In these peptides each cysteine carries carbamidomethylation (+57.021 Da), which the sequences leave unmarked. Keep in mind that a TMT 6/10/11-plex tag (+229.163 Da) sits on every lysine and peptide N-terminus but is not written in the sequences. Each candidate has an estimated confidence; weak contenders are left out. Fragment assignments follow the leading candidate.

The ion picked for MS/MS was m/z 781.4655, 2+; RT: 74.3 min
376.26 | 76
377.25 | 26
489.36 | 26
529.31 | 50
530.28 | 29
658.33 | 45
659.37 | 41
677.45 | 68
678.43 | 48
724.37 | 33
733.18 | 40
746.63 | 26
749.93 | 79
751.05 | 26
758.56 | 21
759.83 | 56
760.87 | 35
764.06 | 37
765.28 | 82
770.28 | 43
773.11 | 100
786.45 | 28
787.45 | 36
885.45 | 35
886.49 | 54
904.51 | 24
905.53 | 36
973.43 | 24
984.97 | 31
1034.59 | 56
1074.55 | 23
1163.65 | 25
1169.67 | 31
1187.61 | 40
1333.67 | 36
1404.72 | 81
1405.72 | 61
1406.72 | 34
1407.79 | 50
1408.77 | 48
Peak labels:
ion	m/z
y1 +K	376.26
y2 +L	489.36
y4 +ST	677.45
y6 +QV	904.51
b3 +GLE	529.31
b4 +E	658.33
b5 +Q	786.45
b6 +V	885.45
y5-H2O	758.56
y1 13C	377.25
Interpretation: GLEEQVSTLK (confidence 0.99)
Chemical formula: C63[13C]8H122N14[15N]2O22
Cleavages seen: 6 of 9
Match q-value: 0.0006
Source protein: Rootletin (CROCC, Q5TZA2)
Residues: 1985-1994
Residues whose order the peaks leave open: G1-E3, S7-T8

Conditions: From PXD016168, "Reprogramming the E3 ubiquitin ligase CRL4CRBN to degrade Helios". Sample: Homo sapiens. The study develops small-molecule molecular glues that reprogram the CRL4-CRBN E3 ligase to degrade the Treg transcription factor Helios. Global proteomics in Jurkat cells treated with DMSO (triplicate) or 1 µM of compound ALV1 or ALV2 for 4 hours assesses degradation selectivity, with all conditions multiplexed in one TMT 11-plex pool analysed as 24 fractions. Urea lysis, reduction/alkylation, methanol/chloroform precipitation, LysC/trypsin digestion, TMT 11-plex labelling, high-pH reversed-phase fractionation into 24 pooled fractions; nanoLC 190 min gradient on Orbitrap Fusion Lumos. Recorded for this sample: run type: fraction series; strain: Jurkat; material: cells; health: T-cell acute lymphoblastic leukemia cell line; time: 4 hours; tmt channels: vehicle (DMSO) x3, ALV1 1 µM, ALV2 1 µM; fraction: 4. Protein digestion was performed with trypsin. MS instrument: Orbitrap Fusion Lumos | fragmentation: CID. Fragment masses are of low resolution, good to about 0.5 m/z.